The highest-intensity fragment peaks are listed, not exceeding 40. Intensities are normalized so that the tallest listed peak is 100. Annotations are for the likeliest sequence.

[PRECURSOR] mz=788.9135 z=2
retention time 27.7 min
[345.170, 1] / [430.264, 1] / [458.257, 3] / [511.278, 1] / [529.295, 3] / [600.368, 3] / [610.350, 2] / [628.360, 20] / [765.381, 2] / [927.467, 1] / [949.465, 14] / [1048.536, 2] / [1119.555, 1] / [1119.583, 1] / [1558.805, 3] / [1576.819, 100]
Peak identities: 1576.819 (precursor); 628.360 (b6); 949.465 (y9); 529.295 (b5); 600.368 (a6); 458.257 (b4); 610.350 (b6-18); 1048.536 (y10); 765.381 (y7); 1119.555 (y11); 430.264 (a4); 345.170 (b3); 511.278 (b5-18); 927.467 (b9)
Call: KDTIAVPSN[+0.9840]GYAAIR
ID confidence: 0.90
PTMs: deamidation on N9 | Intensity explained: 97% | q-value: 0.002 | Source protein: Laccase BP76 (A0A0S3AND7) | Residues: 587-601 | Residues whose order the peaks leave open: K1-T3, P7-S8, G10-R15

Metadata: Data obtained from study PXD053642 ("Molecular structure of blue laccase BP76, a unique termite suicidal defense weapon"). Taxon: Neocapritermes taracua. Sample details: material: purified blue laccase BP76 protein; extract: LysC and trypsin digest. Digestion protease: trypsin. Mass spectrometer used: timsTOF SCP.